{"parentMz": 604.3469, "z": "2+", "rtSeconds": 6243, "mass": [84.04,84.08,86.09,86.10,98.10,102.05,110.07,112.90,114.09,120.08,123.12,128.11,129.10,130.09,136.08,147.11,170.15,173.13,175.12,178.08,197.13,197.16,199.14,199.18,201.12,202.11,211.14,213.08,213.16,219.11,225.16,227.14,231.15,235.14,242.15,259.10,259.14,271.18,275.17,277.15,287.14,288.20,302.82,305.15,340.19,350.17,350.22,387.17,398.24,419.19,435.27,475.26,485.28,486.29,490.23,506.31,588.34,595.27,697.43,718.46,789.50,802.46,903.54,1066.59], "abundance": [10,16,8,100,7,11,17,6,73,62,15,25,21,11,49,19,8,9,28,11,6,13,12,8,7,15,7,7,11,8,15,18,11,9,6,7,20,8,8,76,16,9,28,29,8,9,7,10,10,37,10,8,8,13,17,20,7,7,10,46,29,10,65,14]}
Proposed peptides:
1) (+42.01)-VYNALVAFIR	90%
Elemental formula: C58H90N14O14
Calculated monoisotopic mass: 1206.6761 Da
Mass error: +2.6 ppm
Bond coverage: 7 of 9
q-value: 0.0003
Protein match: Threonine--tRNA ligase, mitochondrial (Tars2, Q3UQ84)
Residues: 336-345
Observed mass: 1206.679 Da
Residues the ladder does not order: V1-Y2, L5-V6
Matched peaks: 86.10 is imm L/I, 114.09 is a1, 120.08 is imm F, 136.08 is imm Y, 175.12 is y1, 213.16 is int. LV, 219.11 is int. AF, 271.18 is y2-17, 277.15 is a2, 287.14 is b2-18, 288.20 is y2, 305.15 is b2, 419.19 is b3, 435.27 is y3, 490.23 is b4, 506.31 is y4, 718.46 is y6, 789.50 is y7, 903.54 is y8

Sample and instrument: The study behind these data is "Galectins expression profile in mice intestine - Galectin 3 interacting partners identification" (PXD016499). Taxonomy: Mus musculus. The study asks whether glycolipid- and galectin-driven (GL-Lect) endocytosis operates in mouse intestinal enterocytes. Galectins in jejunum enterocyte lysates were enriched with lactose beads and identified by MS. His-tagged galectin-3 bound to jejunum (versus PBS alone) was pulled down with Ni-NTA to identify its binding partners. Sample details: strain: C57BL/6; material: jejunum enterocytes. Proteins were digested with trypsin. MS2 fragmentation method: HCD.